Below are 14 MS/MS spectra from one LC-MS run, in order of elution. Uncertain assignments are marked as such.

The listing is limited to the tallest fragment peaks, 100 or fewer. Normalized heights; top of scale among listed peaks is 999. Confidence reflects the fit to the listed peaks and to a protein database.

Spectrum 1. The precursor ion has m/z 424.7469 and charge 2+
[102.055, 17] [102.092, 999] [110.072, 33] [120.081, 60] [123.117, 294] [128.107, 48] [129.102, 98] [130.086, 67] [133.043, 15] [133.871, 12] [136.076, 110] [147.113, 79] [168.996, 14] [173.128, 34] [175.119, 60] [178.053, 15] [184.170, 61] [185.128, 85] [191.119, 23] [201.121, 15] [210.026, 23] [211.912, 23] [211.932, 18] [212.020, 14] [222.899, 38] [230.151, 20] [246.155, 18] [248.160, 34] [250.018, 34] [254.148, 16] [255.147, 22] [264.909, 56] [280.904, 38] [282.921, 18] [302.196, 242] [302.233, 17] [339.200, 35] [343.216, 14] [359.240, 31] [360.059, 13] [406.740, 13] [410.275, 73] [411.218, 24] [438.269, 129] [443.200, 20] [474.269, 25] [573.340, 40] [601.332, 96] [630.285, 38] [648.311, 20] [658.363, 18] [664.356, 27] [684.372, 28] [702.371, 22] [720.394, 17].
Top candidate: KD[Dehydrated]LVYTK
Est. probability: 85%
Competing matches: none
Modified residues: dehydration on D2 | Error: -1.3 ppm | Explained intensity: 25%
Labelled peaks: 129.10 is y1-18 | 130.09 is y1-17 | 136.08 is imm. Y | 147.11 is y1 | 230.15 is y2-18 | 248.16 is y2 | 339.20 is b3 | 410.28 is a4 | 411.22 is y3 | 438.27 is b4 | 573.34 is a5 | 601.33 is b5 | 684.37 is b6-18 | 702.37 is b6 | 720.39 is y6

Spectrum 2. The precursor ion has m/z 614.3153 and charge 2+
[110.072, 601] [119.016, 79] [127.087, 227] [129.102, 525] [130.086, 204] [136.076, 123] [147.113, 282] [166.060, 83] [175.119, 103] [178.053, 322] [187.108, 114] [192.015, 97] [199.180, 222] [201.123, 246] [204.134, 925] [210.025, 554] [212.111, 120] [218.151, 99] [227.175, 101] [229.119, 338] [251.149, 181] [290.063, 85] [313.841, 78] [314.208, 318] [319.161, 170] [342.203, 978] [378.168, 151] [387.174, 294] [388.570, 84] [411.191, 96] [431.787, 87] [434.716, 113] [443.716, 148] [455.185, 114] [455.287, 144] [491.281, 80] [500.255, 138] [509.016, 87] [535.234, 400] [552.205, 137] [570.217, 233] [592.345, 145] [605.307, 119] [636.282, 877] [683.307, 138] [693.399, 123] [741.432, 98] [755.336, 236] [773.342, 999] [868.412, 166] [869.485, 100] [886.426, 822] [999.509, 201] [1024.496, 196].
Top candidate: [Formyl]-SIIIHTSEDGK
Est. probability: 90%
Competing matches: none
Modified residues: formylation on the N-terminus | Error: +1.4 ppm | Explained intensity: 77%
Labelled peaks: 110.07 is imm. H | 129.10 is y1-18 | 130.09 is y1-17 | 147.11 is y1 | 187.11 is y2-17 | 199.18 is int. II-28 | 201.12 is a2 | 204.13 is y2 | 227.18 is int. II | 229.12 is b2 | 251.15 is int. IH | 314.21 is a3 | 319.16 is y3 | 342.20 is b3 | 378.17 is y7-18^2 | 387.17 is y7^2 | 434.72 is y8-18^2 | 443.72 is y8^2 | 455.19 is int. HTSE | 455.29 is b4 | 500.26 is y9^2 | 535.23 is y5 | 592.35 is b5 | 605.31 is p-18^2 | 636.28 is y6 | 693.40 is b6 | 755.34 is y7-18 | 773.34 is y7 | 868.41 is y8-18 | 886.43 is y8 | 999.51 is y9 | 1024.50 is b9

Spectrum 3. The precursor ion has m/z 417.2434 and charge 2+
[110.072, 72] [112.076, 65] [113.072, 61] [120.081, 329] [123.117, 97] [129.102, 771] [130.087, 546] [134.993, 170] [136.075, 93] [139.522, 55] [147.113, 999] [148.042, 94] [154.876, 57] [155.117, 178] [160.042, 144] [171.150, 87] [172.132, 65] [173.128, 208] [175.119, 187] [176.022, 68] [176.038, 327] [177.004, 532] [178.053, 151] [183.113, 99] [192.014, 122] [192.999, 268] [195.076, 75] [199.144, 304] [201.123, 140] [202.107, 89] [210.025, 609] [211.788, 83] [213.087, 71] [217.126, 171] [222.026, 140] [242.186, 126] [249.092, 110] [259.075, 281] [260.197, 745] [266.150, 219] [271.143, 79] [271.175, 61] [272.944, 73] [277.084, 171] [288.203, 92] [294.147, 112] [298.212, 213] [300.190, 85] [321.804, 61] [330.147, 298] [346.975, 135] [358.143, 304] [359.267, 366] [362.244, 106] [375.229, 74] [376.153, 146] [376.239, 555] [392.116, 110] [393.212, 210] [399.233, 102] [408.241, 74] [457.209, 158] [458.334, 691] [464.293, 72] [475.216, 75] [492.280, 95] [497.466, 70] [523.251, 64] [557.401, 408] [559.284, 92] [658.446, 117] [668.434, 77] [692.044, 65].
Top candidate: [Formyl]-M[Oxidation]TVVVLK
Est. probability: 90%
Competing matches: none
Modified residues: formylation on the N-terminus and oxidation on M1 | Error: -0.7 ppm | Explained intensity: 48%
Labelled peaks: 129.10 is y1-18 | 130.09 is y1-17 | 147.11 is y1 | 148.04 is a1 | 176.04 is b1 | 213.09 is b2-64 | 242.19 is y2-18 | 249.09 is a2 | 259.08 is b2-18 | 260.20 is y2 | 277.08 is b2 | 298.21 is int. VVV | 300.19 is int. TVV | 358.14 is b3-18 | 359.27 is y3 | 376.15 is b3 | 408.24 is p-18^2 | 457.21 is b4-18 | 458.33 is y4 | 475.22 is b4 | 557.40 is y5 | 658.45 is y6

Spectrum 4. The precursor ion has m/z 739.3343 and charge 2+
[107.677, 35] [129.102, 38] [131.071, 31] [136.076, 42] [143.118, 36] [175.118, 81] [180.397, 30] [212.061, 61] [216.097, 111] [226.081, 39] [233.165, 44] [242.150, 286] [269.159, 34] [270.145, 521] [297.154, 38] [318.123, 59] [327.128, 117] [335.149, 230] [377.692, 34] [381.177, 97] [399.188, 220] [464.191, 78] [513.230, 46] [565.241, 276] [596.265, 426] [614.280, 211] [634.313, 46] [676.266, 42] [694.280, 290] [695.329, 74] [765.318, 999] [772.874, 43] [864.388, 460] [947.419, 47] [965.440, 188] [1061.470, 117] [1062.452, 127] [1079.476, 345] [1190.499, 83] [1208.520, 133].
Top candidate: [Formyl]-AGLENTVAETEC[Carbamidomethyl]R
Est. probability: 90%
Competing matches: none
Modified residues: formylation on the N-terminus and carbamidomethylation on C12 | Error: +1.7 ppm | Explained intensity: 89%
Labelled peaks: 175.12 is y1 | 216.10 is int. NT | 242.15 is a3 | 270.15 is b3 | 318.12 is y2-17 | 335.15 is y2 | 381.18 is b4-18 | 399.19 is b4 | 464.19 is y3 | 513.23 is b5 | 565.24 is y4 | 596.27 is b6-18 | 614.28 is b6 | 676.27 is y5-18 | 694.28 is y5 | 695.33 is b7-18 | 765.32 is y6 | 864.39 is y7 | 947.42 is y8-18 | 965.44 is y8 | 1061.47 is y9-18 | 1062.45 is y9-17 | 1079.48 is y9 | 1190.50 is y10-18 | 1208.52 is y10

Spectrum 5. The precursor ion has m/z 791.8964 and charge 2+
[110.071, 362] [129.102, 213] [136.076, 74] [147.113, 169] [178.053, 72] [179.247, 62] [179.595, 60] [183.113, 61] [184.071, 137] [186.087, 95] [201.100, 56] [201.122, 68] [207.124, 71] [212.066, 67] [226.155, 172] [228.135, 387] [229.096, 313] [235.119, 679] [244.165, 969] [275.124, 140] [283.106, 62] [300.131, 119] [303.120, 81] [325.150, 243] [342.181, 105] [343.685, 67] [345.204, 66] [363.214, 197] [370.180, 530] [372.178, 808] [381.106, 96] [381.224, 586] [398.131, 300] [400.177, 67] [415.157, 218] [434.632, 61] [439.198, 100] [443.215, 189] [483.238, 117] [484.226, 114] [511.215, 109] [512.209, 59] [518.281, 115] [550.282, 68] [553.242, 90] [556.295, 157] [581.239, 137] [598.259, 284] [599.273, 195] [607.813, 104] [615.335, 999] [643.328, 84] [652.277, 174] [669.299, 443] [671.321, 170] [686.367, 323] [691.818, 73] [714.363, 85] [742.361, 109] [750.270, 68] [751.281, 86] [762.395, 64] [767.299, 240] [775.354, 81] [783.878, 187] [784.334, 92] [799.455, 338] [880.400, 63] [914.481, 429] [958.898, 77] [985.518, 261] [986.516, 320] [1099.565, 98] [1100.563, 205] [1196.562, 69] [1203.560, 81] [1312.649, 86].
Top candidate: C[Carbamidomethyl]LLN[Ammonia-loss]NADLAPHHPK
Est. probability: 30%
Competing matches: none
Labelled peaks: 110.07 is imm. H | 129.10 is y1-18 | 147.11 is y1 | 184.07 is int. N[Ammonia-loss]N-28 | 186.09 is int. NA | 207.12 is int. PH-28 | 212.07 is int. N[Ammonia-loss]N | 226.16 is y2-18 | 235.12 is int. PH | 244.17 is y2 | 275.12 is int. HH | 325.15 is int. LN[Ammonia-loss]N | 363.21 is y3-18 | 372.18 is int. PHH | 381.22 is y3 | 398.13 is int. N[Ammonia-loss]NAD | 443.22 is int. APHH | 484.23 is b4 | 518.28 is y4 | 550.28 is y10^2 | 581.24 is b5-17 | 598.26 is b5 | 615.34 is y5 | 652.28 is b6-17 | 669.30 is b6 | 686.37 is y6 | 767.30 is b7-17 | 784.33 is b7 | 799.46 is y7 | 880.40 is b8-17 | 914.48 is y8 | 985.52 is y9 | 986.52 is y9 13C | 1099.57 is y10 | 1196.56 is y11

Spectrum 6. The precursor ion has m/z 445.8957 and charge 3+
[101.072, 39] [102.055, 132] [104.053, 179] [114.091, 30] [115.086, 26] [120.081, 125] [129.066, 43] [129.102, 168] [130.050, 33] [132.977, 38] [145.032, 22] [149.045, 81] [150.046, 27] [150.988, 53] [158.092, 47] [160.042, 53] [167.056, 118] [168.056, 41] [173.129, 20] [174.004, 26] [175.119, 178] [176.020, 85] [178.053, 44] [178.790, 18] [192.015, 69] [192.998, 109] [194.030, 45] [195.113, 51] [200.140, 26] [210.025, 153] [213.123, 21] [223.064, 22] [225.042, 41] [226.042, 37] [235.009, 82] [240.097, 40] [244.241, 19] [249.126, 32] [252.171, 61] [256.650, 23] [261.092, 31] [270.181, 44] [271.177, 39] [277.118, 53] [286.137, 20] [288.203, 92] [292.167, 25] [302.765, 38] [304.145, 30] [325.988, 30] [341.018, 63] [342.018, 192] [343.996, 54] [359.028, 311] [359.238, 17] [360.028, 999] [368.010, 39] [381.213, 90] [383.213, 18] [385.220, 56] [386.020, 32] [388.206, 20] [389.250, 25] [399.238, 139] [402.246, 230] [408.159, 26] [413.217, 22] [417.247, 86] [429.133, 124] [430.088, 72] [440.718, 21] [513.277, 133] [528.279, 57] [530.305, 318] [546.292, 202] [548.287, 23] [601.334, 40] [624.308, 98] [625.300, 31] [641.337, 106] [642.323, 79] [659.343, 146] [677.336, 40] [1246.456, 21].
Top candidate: [Formyl]-IKFEMEQNLR
Est. probability: 85%
Competing matches: none
Modified residues: formylation on the N-terminus | Error: -0.0 ppm | Explained intensity: 38%
Labelled peaks: 101.07 is imm. Q | 102.06 is imm. E | 104.05 is imm. M | 114.09 is a1 | 120.08 is imm. F | 158.09 is y1-17 | 175.12 is y1 | 252.17 is b2-18 | 270.18 is b2 | 271.18 is y2-17 | 288.20 is y2 | 385.22 is y3-17 | 389.25 is a3 | 399.24 is b3-18 | 402.25 is y3 | 408.16 is int. FEM | 417.25 is b3 | 513.28 is y4-17 | 528.28 is b4-18 | 530.31 is y4 | 546.29 is b4 | 641.34 is y5-18 | 642.32 is y5-17 | 659.34 is y5 | 677.34 is b5

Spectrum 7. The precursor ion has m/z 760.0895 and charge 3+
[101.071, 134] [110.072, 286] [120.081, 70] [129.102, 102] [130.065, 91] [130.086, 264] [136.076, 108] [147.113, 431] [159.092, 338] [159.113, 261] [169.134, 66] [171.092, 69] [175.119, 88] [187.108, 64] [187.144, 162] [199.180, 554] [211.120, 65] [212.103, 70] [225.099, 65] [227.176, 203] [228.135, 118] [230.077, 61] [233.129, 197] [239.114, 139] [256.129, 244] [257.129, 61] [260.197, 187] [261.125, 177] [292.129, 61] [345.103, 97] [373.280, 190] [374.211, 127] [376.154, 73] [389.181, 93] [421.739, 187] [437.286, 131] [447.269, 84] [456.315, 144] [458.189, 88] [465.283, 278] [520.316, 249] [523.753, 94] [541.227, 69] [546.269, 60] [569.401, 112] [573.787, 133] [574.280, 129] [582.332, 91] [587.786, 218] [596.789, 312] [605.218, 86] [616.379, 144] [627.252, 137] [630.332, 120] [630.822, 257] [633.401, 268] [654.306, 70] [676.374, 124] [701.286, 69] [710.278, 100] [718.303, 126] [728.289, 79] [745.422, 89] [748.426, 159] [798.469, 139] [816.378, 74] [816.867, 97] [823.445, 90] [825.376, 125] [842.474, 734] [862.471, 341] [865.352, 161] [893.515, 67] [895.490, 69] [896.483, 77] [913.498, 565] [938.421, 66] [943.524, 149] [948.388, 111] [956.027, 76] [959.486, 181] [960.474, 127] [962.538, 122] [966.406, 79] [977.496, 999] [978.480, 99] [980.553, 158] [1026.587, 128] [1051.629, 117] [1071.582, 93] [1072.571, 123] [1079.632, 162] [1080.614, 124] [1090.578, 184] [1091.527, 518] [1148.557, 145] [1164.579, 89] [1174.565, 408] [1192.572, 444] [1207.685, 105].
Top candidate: [Formyl]-GAVLGRPTLSVQQTPEGSLLAR
Est. probability: 30%
Competing matches: none
Labelled peaks: 101.07 is imm. Q | 175.12 is y1 | 228.14 is a3 | 256.13 is b3 | 421.74 is y8^2 | 447.27 is b9^2 | 582.33 is b6 | 616.38 is y6 | 745.42 is y7 | 823.45 is b16-17^2 | 842.47 is y8 | 893.52 is b9 | 943.52 is y9 | 962.54 is b10-18 | 980.55 is b10 | 1051.63 is a11 | 1071.58 is y10 | 1079.63 is b11 | 1207.69 is b12

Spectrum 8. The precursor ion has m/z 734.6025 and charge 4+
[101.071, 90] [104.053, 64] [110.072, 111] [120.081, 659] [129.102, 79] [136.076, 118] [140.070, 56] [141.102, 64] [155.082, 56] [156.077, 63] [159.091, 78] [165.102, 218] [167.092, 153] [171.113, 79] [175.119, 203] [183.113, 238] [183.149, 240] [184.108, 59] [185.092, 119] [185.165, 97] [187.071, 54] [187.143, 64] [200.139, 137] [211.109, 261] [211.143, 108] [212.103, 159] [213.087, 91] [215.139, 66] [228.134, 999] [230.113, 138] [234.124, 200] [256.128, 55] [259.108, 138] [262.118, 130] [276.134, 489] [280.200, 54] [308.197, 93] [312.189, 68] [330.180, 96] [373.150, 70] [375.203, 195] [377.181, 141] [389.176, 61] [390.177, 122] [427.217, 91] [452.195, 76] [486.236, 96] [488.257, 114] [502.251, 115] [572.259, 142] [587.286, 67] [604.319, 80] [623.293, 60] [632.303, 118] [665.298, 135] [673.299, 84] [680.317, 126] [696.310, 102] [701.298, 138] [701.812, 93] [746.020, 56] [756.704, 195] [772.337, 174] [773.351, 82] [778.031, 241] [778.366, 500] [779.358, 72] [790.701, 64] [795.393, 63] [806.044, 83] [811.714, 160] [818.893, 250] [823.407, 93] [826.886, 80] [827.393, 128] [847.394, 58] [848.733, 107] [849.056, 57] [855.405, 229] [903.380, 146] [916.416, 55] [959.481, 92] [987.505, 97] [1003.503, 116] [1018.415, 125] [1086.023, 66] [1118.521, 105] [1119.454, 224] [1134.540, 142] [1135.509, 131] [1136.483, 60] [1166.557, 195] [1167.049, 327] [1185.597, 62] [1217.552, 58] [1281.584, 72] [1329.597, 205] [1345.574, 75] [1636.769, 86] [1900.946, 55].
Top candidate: INFQTPGM[Oxidation]LSH[Carbamidomethyl]PPIPITDMAEHMER
Est. probability: 35%
Competing matches: INFQTP[Oxidation]GMLSH[Carbamidomethyl]PPIPITDMAEHMER (confidence 30%); INFQTPGMLSH[Carbamidomethyl]PP[Oxidation]IPITDMAEHMER (confidence 5%)
These differ only in where the modification sits.
Labelled peaks for the first candidate: 101.07 is imm. Q | 104.05 is imm. M | 110.07 is imm. H | 120.08 is imm. F | 175.12 is y1 | 200.14 is a2 | 211.11 is b2-17 | 228.13 is b2 | 256.13 is int. TPG | 308.20 is int. PPI | 312.19 is int. PIT | 375.20 is b3 | 377.18 is int. FQT | 390.18 is int. NFQ | 427.22 is int. PITD | 452.20 is y7^2 | 486.24 is b4-17 | 572.26 is y4 | 587.29 is b5-17 | 665.30 is y11^2 | 696.31 is int. PGM[Oxidation]LSH[Carbamidomethyl] | 701.30 is y5 | 772.34 is y6 | 778.03 is y20^3 | 778.37 is y20^3 13C | 795.39 is b14-17^2 | 811.71 is y21^3 | 818.89 is y14^2 | 903.38 is y7 | 1018.42 is y8 | 1119.45 is y9 | 1134.54 is y20-64^2 | 1166.56 is y20^2 | 1167.05 is y20^2 13C | 1281.58 is b11-18 | 1329.60 is y11 | 1636.77 is y14 | 1900.95 is b17-17

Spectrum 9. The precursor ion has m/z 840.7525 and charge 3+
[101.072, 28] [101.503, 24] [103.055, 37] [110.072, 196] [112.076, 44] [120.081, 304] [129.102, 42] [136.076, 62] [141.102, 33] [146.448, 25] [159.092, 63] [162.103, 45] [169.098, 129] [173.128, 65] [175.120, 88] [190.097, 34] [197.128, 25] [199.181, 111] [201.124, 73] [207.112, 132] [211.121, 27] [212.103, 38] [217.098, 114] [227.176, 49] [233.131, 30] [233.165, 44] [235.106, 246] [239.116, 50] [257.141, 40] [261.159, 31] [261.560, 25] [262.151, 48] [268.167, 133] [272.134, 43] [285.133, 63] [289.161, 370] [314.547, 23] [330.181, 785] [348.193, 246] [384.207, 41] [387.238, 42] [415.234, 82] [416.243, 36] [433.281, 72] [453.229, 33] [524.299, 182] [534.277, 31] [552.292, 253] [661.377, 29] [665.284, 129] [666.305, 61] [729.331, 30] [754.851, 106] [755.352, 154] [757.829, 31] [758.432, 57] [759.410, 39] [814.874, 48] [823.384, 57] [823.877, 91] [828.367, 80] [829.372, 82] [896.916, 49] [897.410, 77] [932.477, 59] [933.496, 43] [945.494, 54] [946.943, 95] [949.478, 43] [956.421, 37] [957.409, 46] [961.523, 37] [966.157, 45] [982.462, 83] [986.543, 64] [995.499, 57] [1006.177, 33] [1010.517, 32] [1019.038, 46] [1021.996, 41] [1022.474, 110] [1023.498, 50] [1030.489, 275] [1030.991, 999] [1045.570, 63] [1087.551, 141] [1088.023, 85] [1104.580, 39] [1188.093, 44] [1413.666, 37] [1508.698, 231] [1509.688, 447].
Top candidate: no reliable match

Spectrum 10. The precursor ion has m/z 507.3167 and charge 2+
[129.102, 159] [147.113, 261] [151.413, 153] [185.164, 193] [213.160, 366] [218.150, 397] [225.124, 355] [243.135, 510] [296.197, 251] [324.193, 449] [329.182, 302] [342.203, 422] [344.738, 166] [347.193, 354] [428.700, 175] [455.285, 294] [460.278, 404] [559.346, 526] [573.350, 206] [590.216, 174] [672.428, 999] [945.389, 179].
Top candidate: [Formyl]-LTVIVLEAK
Est. probability: 90%
Competing matches: none
Modified residues: formylation on the N-terminus | Error: +2.0 ppm | Explained intensity: 82%
Labelled peaks: 129.10 is y1-18 | 147.11 is y1 | 185.16 is int. VI-28 | 213.16 is int. VI | 218.15 is y2 | 225.12 is b2-18 | 243.14 is b2 | 324.19 is b3-18 | 329.18 is y3-18 | 342.20 is b3 | 347.19 is y3 | 455.29 is b4 | 460.28 is y4 | 559.35 is y5 | 672.43 is y6

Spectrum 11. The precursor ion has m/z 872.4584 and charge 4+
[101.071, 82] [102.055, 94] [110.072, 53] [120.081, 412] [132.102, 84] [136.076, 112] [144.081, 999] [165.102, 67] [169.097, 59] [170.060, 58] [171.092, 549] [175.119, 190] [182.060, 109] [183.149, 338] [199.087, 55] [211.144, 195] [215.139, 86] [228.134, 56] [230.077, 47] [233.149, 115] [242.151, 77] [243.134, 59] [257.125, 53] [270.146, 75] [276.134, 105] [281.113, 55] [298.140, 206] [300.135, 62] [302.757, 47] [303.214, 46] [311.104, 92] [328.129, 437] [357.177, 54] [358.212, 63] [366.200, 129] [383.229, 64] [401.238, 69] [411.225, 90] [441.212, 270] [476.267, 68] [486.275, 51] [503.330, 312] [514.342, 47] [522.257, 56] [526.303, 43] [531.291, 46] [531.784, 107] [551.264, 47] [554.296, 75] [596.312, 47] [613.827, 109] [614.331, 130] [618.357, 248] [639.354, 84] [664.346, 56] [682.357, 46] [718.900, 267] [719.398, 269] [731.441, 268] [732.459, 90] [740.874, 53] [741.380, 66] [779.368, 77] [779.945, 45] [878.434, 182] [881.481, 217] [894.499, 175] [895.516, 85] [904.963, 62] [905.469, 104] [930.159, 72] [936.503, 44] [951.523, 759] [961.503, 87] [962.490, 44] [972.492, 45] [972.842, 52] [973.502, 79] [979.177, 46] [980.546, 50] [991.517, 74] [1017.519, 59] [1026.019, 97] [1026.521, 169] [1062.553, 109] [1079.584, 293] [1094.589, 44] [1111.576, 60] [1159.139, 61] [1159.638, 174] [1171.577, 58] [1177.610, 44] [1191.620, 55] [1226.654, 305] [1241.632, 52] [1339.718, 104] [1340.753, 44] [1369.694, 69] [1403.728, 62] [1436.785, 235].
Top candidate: [Formyl]-WELLQQMNVGTRPINLEPIFQGYIDSLKR
Est. probability: 45%
Competing matches: none
Labelled peaks: 101.07 is imm. Q | 102.06 is imm. E | 120.08 is imm. F | 136.08 is imm. Y | 175.12 is y1 | 303.21 is y2 | 357.18 is int. NLE | 358.21 is int. PIF | 476.27 is y8^2 | 503.33 is y4 | 531.29 is y9-18^2 | 531.78 is y9-17^2 | 613.83 is y10^2 | 614.33 is y10^2 13C | 618.36 is y5 | 718.90 is y12^2 | 719.40 is y12^2 13C | 731.44 is y6 | 894.50 is y7 | 904.96 is b15^2 | 905.47 is b15^2 13C | 951.52 is y8 | 961.50 is b16^2 | 1017.52 is b17-17^2 | 1026.02 is b17^2 | 1026.52 is b17^2 13C | 1062.55 is y9-17 | 1079.58 is y9 | 1159.14 is y20^2 | 1226.65 is y10 | 1369.69 is b23-18^2 | 1436.79 is y12

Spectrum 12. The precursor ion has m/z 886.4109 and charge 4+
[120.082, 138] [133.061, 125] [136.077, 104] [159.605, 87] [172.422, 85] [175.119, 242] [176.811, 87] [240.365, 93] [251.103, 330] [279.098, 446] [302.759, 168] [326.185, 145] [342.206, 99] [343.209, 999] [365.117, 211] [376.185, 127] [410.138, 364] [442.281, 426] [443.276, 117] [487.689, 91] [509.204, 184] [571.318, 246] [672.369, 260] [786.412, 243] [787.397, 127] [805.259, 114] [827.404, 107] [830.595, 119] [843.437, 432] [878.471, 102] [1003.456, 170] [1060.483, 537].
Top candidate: N[Deamidated]YMVQTEDQYSFIHEALLEAVGC[Carbamidomethyl]GNTEVPAR
Est. probability: 90%
Competing matches: none
Modified residues: deamidation on N1 and carbamidomethylation on C23 | Error: +0.4 ppm | Explained intensity: 74%
Labelled peaks: 120.08 is imm. F | 136.08 is imm. Y | 175.12 is y1 | 251.10 is a2 | 279.10 is b2 | 326.19 is y3-17 | 343.21 is y3 | 410.14 is b3 | 442.28 is y4 | 509.20 is b4 | 571.32 is y5 | 672.37 is y6 | 786.41 is y7 | 843.44 is y8 | 1003.46 is y9 | 1060.48 is y10

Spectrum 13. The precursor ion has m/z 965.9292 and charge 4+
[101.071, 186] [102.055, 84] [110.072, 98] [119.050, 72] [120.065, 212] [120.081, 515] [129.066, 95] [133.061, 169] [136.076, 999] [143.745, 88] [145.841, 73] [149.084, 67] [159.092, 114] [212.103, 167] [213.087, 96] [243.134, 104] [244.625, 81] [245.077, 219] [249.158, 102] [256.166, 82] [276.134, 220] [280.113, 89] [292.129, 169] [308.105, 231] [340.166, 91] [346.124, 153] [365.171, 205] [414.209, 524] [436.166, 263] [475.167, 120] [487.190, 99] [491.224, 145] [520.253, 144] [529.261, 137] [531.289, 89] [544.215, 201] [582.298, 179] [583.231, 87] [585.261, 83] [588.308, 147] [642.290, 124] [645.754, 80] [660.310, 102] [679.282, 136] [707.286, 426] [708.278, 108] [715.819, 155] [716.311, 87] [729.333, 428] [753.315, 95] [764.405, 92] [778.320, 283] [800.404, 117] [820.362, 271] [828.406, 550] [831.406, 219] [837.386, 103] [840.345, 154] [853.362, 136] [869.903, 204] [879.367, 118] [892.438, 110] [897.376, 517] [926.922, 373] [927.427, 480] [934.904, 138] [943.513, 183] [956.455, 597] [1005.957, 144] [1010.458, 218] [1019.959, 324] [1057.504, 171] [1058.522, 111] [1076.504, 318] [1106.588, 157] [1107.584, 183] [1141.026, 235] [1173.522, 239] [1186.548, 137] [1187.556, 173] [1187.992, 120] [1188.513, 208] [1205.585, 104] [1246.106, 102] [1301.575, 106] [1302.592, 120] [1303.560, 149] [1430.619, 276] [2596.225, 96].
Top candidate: [Formyl]-TQRPAM[Oxidation]VQTEDEYQFC[Carbamidomethyl]FQAALEYLGSFDHYAT
Est. probability: 85%
Competing matches: none
Modified residues: formylation on the N-terminus, oxidation on M6 and carbamidomethylation on C16 | Error: +2.8 ppm | Explained intensity: 58%
Labelled peaks: 101.07 is imm. Q | 102.06 is a1 | 110.07 is imm. H | 120.07 is y1 | 120.08 is imm. F | 136.08 is imm. Y | 243.13 is int. LE | 245.08 is int. ED | 256.17 is int. AAL | 276.13 is int. QF | 280.11 is int. FC[Carbamidomethyl]-28 | 292.13 is int. YQ | 308.11 is int. FC[Carbamidomethyl] | 346.12 is int. TED | 365.17 is b6^2 | 414.21 is b3 | 436.17 is int. QFC[Carbamidomethyl] | 475.17 is int. TEDE | 487.19 is int. SFDH | 491.22 is y4 | 520.25 is b9-18^2 | 529.26 is b9^2 | 582.30 is b5 | 583.23 is int. QFC[Carbamidomethyl]F | 585.26 is b10-17^2 | 642.29 is b11-18^2 | 715.82 is b12^2 | 729.33 is b6 | 753.32 is y6 | 764.41 is b7-64 | 800.40 is a7 | 828.41 is b7 | 840.35 is y7 | 879.37 is y8-18 | 897.38 is y8 | 934.90 is b15^2 | 956.46 is b8 | 1010.46 is y9 | 1057.50 is b9 | 1173.52 is y10 | 1186.55 is b10 | 1187.56 is b10 13C | 1187.99 is b19^2 | 1301.58 is b11 | 1430.62 is b12

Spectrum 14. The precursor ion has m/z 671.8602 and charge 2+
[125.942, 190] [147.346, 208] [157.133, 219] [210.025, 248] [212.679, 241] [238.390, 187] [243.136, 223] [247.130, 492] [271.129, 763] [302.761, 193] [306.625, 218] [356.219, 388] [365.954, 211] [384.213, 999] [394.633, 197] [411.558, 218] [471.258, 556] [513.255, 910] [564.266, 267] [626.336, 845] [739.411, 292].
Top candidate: [Formyl]-ELIEIISGAAALD
Est. probability: 90%
Competing matches: none
Modified residues: formylation on the N-terminus | Error: +2.3 ppm | Explained intensity: 57%
Labelled peaks: 243.14 is a2 | 247.13 is y2 | 271.13 is b2 | 356.22 is a3 | 384.21 is b3 | 513.26 is b4 | 626.34 is b5

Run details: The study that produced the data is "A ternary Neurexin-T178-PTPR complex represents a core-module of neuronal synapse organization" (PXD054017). Organisms in this study: Mus musculus and Rattus norvegicus. Recorded for this sample: genotype: T178B knockdown (shRNA); treatment: affinity purification with anti-PTPRS; method: Q Exactive HF-X, HCD top25. Proteins were cut into peptides with trypsin.